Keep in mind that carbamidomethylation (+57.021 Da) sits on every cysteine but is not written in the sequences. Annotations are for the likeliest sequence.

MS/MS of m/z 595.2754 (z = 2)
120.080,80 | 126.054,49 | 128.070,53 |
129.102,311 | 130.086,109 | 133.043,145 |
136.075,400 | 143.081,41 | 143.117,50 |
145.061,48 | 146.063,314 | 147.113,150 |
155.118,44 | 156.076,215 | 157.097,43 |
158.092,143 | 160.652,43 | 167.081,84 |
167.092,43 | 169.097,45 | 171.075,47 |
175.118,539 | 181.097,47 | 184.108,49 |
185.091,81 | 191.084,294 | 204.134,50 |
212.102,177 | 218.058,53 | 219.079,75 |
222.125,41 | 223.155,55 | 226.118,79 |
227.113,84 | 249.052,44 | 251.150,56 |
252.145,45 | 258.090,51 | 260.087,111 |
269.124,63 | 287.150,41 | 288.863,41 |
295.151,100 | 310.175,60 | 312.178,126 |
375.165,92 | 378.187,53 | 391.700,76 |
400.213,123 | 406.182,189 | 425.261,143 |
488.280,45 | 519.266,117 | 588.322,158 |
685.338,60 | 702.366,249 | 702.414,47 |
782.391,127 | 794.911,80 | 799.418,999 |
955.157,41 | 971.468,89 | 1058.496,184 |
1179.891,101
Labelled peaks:
ion	m/z
y1+	175.118
y2+	312.178
y3+	425.261
y4+	588.322
y5+	702.366
y6+	799.418
y6++	400.213
y8+	971.468
y9+	1058.496
b2+	219.079
y1-NH3+	158.092
y2-NH3+	295.151
y5-NH3+	685.338
y6-NH3+	782.391
y6-NH3++	391.700
b3-H2O+	258.090
a2+	191.084
internal SG	145.061
internal PN-CO	184.108
internal PN	212.102
internal LH-CO	223.155
internal LH	251.150
internal SGD	260.087
internal PNY	375.165
Imm-Y	136.075
Peptide call: MSGDPNYLHR
ID confidence: 99%
Mods: none | Molecular formula: C50H76N16O16S | Monoisotopic mass: 1188.5346 Da | Precursor mass error: +1.4 ppm | Explained intensity: 58% | Bonds covered: 8 of 9 | From protein: Serine/threonine-protein phosphatase 2A 65 kDa regulatory subunit A alpha isoform (PPP2R1A, P30153) | Protein's organism: Homo sapiens | Observed mass: 1188.536 Da | Termini: one end was not made by the enzyme

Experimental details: Sampled organism(s): Homo sapiens. Recorded for this sample: strain: OCI-AML5; material: cells. Digested with trypsin. Instrument: Q Exactive HF (fragmentation by HCD).